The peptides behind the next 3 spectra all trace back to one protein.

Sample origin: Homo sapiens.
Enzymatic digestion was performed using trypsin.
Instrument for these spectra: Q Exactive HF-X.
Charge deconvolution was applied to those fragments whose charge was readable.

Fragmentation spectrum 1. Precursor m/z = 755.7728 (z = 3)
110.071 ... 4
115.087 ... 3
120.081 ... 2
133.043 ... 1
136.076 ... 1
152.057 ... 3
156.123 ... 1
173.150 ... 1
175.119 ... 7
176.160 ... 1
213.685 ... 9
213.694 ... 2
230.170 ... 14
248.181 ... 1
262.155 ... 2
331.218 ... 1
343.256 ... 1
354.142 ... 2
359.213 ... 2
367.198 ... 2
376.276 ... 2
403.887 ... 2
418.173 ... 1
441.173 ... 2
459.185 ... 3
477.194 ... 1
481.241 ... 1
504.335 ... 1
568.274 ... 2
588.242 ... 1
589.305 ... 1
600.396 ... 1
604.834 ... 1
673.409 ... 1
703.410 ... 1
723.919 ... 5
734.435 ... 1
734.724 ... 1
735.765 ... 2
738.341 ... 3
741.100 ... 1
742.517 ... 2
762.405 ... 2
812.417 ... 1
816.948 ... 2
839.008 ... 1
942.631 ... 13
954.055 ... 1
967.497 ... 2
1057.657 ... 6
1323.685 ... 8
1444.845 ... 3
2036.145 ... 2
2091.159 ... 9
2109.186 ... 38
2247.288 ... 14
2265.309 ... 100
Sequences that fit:
  [TMT6plex]-ETEFK[TMT6plex]DDSLPIK[TMT6plex]R (99%)
Peak identities:
ion	m/z
y1	175.12
y4	742.52
y6	942.63
y7	1057.66
y10^2	839.01
y12^2	954.06
b1	359.21
b3	589.31
b6^2	604.83
b7	1323.69
b9^2	762.41
a1	331.22
parent	2265.31
immonium F	120.08
cleaved tag	230.17

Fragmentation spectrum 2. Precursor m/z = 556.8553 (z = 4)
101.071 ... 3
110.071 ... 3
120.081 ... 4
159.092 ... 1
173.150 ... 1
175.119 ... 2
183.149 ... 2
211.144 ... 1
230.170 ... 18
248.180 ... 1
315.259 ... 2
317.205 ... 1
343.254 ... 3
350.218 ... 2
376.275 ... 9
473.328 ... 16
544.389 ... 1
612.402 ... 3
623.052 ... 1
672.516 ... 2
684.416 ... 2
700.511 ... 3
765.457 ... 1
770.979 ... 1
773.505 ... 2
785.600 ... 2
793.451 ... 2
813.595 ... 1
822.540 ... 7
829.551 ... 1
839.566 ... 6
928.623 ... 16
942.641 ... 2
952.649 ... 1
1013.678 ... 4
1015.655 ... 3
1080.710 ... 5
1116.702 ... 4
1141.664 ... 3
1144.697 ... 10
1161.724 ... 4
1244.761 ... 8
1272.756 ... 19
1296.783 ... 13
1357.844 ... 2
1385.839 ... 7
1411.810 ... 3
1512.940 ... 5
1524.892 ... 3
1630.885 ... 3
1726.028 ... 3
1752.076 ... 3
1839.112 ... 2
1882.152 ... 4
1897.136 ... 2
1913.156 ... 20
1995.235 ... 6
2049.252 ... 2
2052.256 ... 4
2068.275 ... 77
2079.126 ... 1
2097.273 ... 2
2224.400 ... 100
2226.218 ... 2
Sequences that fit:
  [TMT6plex]-LK[TMT6plex]LDSEQLPLRPK[TMT6plex] (99%)
Peak identities:
ion	m/z
y1	376.28
y2	473.33
y5	839.57
y6	952.65
y7	1080.71
y9	1296.78
y10	1411.81
y11	1524.89
y12	1882.15
b1	343.25
b2	700.51
b3	813.60
b4	928.62
b5	1015.66
b6	1144.70
b7	1272.76
b8	1385.84
b11	1752.08
y3-NH3	612.40
y5-NH3	822.54
b8-H2O^2	684.42
a1	315.26
a2	672.52
a3	785.60
a6	1116.70
a7	1244.76
a8	1357.84
parent	2224.40
immonium Q	101.07
cleaved tag	230.17

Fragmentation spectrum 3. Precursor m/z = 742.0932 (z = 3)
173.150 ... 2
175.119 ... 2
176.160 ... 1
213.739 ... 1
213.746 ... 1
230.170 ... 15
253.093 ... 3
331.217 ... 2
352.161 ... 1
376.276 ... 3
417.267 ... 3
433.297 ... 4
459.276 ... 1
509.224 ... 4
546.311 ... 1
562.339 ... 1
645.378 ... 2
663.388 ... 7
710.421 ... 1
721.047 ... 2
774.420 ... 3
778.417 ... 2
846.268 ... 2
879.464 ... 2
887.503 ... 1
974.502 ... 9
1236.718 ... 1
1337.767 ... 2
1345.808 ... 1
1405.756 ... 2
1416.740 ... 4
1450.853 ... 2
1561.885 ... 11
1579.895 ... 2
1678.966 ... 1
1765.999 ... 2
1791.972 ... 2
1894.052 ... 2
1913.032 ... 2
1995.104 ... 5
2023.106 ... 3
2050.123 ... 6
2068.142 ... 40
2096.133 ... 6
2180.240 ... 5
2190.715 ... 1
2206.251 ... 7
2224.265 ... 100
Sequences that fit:
  [TMT6plex]-TQSVEITK[TMT6plex]TDTEGK[TMT6plex] (99%)
Peak identities:
ion	m/z
y1	376.28
y2	433.30
y3	562.34
y4	663.39
y5	778.42
y6	879.46
y7	1236.72
y8	1337.77
y9	1450.85
y10	1579.90
y11	1678.97
y12	1766.00
y13	1894.05
b1	331.22
b2	459.28
b3	546.31
b4	645.38
b5	774.42
b6	887.50
b8	1345.81
b10	1561.89
b12	1791.97
parent	2224.27
cleaved tag	230.17

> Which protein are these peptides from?
CD2-associated protein (CD2AP, Q9Y5K6).

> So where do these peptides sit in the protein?
ETEFKDDSLPIKR (60-72), TQSVEITKTDTEGK (254-267), LKLDSEQLPLRPK (445-457).

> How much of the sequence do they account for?
Coverage: 40 of 639 residues, 6%.